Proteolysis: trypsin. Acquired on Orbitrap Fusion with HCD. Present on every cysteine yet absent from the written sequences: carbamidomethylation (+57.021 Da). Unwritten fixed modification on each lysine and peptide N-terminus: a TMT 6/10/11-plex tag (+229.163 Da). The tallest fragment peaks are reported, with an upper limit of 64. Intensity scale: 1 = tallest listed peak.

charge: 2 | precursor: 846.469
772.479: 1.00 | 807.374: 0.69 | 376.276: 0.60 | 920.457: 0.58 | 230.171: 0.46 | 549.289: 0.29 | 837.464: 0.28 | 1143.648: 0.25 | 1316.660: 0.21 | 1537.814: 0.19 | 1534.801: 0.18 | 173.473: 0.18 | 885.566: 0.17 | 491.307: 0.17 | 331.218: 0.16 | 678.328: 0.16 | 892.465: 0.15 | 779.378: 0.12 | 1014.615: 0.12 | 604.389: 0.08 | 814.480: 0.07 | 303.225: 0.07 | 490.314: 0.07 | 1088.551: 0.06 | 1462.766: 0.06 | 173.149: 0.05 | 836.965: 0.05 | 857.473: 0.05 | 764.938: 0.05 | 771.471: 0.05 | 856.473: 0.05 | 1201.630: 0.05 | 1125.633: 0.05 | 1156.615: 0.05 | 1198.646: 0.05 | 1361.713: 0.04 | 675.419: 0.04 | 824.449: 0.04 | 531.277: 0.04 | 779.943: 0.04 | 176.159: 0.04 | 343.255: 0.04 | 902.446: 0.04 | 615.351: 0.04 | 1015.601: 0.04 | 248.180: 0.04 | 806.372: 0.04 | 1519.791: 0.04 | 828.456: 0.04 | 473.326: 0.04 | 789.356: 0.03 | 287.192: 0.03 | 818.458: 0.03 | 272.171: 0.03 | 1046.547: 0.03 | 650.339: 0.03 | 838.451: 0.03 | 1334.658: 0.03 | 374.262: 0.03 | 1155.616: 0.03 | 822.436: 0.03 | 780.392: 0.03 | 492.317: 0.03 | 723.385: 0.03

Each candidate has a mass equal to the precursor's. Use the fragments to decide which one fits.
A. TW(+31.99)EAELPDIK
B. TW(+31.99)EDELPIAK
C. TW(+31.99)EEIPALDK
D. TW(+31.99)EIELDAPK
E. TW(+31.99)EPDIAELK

The answer is C, TW(+31.99)EEIPALDK.

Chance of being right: 0.90
Marked peaks: 376.276 -> y1, 491.307 -> y2, 604.389 -> y3, 675.419 -> y4, 772.479 -> y5, 885.566 -> y6, 1014.615 -> y7, 1143.648 -> y8, 1361.713 -> y9, 331.218 -> b1, 549.289 -> b2, 678.328 -> b3, 807.374 -> b4, 920.457 -> b5, 1088.551 -> b7, 1201.630 -> b8, 1316.660 -> b9, 1125.633 -> y8-H2O, 531.277 -> b2-H2O, 789.356 -> b4-H2O, 902.446 -> b5-H2O, 303.225 -> a1, 650.339 -> a3, 779.378 -> a4, 892.465 -> a5, 837.464 -> precursor-H2O++, 230.171 -> tag ion